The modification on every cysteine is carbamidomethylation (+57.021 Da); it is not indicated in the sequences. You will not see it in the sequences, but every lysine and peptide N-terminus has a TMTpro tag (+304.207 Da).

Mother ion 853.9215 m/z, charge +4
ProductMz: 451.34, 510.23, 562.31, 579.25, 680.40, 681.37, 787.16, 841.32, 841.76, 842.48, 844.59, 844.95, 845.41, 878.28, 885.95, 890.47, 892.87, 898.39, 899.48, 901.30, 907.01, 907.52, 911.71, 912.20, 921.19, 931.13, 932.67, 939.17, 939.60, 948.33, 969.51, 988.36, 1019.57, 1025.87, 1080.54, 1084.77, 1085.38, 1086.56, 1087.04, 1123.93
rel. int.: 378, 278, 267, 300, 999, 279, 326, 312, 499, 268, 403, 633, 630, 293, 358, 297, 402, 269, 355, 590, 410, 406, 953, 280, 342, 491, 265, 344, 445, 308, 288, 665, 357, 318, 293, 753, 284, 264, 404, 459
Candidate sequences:
#1 WQQGNTFSCSVMHEALHNHYTQK as its M+1 isotope (likely)
Measured neutral mass: 3411.657 Da (M+1 peak)
Peak assignments:
mz,ion
451.34,y1
579.25,y2
680.40,y3
841.76,y11(2+)
907.01,y12(2+)
1123.93,y16(2+)
1019.57,b6
510.23,b6(2+)
911.71,b20(3+)
562.31,y2-17
890.47,a5
898.39,y12-18(2+) or y12-17(2+)
681.37,y3 isotope

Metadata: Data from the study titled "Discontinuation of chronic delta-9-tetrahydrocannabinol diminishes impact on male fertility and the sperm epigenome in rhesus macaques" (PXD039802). The material is from Macaca mulatta. Conditions of this sample: run type: fraction series; material: seminal fluid; mixed conditions: pre-THC, moderate THC, heavy THC and post-discontinuation samples plus pooled reference. Protease: trypsin. The instrument was Orbitrap Fusion. Fragment masses are of low resolution, good to about 0.5 m/z.